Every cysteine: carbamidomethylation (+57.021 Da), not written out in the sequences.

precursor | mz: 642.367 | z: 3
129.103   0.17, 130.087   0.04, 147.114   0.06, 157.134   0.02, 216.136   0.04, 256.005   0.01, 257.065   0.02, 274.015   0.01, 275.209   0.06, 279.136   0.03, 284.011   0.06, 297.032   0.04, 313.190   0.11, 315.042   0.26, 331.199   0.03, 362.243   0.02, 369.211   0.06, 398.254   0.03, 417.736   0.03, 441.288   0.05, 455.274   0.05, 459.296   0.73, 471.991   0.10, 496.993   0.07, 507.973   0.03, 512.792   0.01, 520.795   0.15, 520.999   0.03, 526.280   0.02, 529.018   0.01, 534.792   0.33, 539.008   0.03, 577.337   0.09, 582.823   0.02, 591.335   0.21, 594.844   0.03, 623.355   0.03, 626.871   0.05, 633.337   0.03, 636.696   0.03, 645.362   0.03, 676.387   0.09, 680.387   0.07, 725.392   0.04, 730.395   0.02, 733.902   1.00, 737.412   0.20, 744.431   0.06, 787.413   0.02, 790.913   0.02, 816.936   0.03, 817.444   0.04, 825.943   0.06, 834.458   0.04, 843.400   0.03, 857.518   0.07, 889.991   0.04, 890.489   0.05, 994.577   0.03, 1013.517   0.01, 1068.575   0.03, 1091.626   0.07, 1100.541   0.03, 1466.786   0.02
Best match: RQLGPQGPPHLVADPSKK (0.99)
Monoisotopic mass: 1924.0643 Da | Explained intensity: 77% | Cleavages seen: 14 of 17 | Protein: Gastrin (GAST, P01350) | Precursor neutral mass: 1924.079 Da
Interpreted peaks:
129.103,y1-H2O
130.087,y1-NH3
147.114,y1
216.136,internal SK
275.209,y2
313.190,internal PSK
362.243,y3
369.211,b7++
398.254,b3
417.736,b8++
441.288,y4-H2O
455.274,b4
459.296,y4
526.280,b10-NH3++
534.792,b10++
582.823,b11-NH3++
591.335,b11++
594.844,y11++
623.355,y12++
633.337,internal PHLVAD
636.696,prec-NH3+++
645.362,y6
676.387,b13++
680.387,b6
725.392,b14-NH3++
733.902,b14++
737.412,b7
744.431,y7
816.936,b16-H2O++
817.444,b8-NH3
825.943,b16++
834.458,b8
857.518,y8
889.991,b17++
890.489,b17++ isotope
994.577,y9
1068.575,b10
1091.626,y10
1466.786,b14

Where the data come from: Origin (species): Homo sapiens. Protein digestion was performed with trypsin. The data were collected using HCD fragmentation.